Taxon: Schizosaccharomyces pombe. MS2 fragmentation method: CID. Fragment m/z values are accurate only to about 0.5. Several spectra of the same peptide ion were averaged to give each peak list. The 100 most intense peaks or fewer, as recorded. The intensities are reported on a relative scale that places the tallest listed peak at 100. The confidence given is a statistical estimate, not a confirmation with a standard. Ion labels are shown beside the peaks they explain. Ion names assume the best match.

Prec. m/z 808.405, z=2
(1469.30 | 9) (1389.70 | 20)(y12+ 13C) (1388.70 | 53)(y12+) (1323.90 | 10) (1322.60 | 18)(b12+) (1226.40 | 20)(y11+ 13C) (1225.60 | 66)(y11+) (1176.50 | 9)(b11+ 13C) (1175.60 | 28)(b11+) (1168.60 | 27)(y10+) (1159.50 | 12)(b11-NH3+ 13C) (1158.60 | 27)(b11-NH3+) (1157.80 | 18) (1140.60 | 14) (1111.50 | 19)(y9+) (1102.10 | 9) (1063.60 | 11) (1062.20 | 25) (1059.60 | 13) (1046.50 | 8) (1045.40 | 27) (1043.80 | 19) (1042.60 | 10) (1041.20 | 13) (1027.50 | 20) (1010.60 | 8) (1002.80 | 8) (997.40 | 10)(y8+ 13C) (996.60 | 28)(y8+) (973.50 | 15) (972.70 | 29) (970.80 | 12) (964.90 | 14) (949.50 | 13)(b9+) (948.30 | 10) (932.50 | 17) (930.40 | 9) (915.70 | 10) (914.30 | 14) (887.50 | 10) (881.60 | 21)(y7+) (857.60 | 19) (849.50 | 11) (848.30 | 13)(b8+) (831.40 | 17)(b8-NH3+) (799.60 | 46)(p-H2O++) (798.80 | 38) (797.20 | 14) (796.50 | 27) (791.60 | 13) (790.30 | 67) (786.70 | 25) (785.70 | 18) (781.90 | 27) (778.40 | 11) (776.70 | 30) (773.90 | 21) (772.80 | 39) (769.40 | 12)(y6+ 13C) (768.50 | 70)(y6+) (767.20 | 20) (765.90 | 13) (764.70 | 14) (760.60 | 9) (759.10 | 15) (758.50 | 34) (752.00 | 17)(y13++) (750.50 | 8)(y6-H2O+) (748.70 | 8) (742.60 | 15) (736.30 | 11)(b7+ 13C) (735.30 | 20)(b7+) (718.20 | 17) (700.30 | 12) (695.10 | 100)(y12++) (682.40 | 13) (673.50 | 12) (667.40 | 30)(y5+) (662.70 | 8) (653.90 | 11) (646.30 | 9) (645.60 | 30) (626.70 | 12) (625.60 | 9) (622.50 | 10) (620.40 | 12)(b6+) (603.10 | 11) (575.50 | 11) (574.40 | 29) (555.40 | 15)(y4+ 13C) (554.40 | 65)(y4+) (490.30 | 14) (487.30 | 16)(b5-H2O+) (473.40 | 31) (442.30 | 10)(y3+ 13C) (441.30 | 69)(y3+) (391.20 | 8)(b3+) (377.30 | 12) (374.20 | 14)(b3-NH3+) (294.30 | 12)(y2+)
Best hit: INYGGDDITLLFM[Oxidation]K - 99%
Modifications: oxidation on M13 | Formula: C73H114N16O23S | Explained intensity: 46% | Backbone bonds with an ion: 12 of 13 | Source protein: Probable actin-related protein 8 (SPAC664.02c, Q9US07) | Location: 363-376 | Organism: Schizosaccharomyces pombe | Order not fixed by the main ion series: M13-K14